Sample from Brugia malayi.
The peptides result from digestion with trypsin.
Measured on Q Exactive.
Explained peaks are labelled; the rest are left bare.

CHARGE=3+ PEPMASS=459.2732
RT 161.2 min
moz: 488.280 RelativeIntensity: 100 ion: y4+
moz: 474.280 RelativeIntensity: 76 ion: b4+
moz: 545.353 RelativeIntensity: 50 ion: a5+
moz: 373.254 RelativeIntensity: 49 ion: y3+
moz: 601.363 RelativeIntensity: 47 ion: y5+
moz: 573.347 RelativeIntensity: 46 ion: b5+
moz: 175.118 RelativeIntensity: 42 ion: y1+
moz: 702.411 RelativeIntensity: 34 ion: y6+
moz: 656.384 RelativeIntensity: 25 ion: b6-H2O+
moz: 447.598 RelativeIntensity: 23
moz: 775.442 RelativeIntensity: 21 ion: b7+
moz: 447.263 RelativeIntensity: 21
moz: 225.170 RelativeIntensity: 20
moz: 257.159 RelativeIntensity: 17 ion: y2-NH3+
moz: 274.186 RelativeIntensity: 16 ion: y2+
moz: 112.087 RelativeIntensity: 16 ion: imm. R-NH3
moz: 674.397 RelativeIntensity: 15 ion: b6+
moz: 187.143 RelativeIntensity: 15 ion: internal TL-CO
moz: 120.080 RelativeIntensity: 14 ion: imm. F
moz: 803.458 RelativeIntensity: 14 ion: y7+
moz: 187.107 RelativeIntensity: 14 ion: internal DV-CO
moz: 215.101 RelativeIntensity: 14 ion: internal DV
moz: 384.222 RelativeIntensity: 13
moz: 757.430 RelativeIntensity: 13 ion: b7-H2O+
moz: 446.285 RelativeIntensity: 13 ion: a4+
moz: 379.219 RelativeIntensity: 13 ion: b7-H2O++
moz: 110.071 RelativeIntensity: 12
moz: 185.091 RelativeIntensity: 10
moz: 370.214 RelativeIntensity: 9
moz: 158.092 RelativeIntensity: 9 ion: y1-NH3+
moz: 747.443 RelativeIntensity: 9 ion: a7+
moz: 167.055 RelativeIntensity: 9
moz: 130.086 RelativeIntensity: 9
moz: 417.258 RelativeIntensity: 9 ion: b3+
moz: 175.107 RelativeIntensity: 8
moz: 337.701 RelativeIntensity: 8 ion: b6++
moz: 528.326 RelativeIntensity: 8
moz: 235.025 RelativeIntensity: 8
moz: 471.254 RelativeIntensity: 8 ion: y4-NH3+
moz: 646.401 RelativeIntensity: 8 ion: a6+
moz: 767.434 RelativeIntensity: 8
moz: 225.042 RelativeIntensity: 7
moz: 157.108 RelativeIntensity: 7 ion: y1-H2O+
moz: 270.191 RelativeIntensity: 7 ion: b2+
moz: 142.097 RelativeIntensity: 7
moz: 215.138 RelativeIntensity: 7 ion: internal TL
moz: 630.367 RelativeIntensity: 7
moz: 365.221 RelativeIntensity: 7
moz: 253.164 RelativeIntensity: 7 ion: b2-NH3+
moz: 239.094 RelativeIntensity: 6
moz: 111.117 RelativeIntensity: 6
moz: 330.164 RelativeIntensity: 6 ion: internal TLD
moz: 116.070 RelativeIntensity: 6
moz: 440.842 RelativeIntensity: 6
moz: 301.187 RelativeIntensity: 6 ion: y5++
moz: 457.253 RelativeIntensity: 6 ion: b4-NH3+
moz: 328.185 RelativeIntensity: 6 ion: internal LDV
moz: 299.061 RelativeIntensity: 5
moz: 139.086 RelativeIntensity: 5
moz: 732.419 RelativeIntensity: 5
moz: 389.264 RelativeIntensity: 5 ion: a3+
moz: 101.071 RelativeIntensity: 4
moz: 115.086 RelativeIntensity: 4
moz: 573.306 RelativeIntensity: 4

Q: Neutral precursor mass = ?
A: First m/z − 1.00728, then × 3: 1374.798 Da.

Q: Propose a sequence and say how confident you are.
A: RIFGVTTLDVVR
How sure: 0.99